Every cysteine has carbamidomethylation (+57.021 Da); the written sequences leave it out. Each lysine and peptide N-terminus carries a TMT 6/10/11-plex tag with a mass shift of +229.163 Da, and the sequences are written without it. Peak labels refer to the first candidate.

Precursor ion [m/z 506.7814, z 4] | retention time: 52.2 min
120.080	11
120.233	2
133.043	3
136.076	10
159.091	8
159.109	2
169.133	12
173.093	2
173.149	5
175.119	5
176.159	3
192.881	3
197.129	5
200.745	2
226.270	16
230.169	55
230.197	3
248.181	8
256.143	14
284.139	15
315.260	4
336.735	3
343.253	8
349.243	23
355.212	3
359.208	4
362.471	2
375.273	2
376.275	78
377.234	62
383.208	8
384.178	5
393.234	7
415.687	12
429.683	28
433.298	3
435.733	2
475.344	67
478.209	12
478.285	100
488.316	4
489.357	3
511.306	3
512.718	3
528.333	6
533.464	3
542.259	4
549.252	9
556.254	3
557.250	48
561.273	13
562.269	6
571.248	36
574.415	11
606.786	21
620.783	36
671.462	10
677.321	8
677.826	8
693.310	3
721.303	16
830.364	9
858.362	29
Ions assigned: 376.275 (y1 +K); 475.344 (y2 +V); 574.415 (y3 +V); 671.462 (y4 +P); 561.273 (b3 +TDD); 721.303 (b4 +C); 858.362 (b5 +H); 429.683 (b5^2); 478.209 (b6^2 +P); 571.248 (b7^2 +W); 620.783 (b8^2 +V); 677.321 (b9^2 +L); 693.310 (a4); 830.364 (a5); 383.208 (int PWV); 133.043 (imm. C(cam)); 159.091 (imm. W); 230.169 (intact tag); 677.826 (b9^2 isotope)
Call: TDDCHPWVLPVVK
Est. probability: 99%
Competing matches: nothing close
Modified residues: only the fixed ones
Calculated mass: 2023.0967 Da
Precursor error: -0.1 ppm
Matched intensity: 48%
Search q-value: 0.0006
From protein: Aspartate aminotransferase, cytoplasmic (GOT1, P17174)
Protein's organism: Homo sapiens
Observed mass: 2023.096 Da
Residues whose order the peaks leave open: T1-D3

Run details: The sample was prepared from Homo sapiens. The proteins were cleaved with trypsin. Which instrument and fragmentation? Orbitrap Fusion and HCD.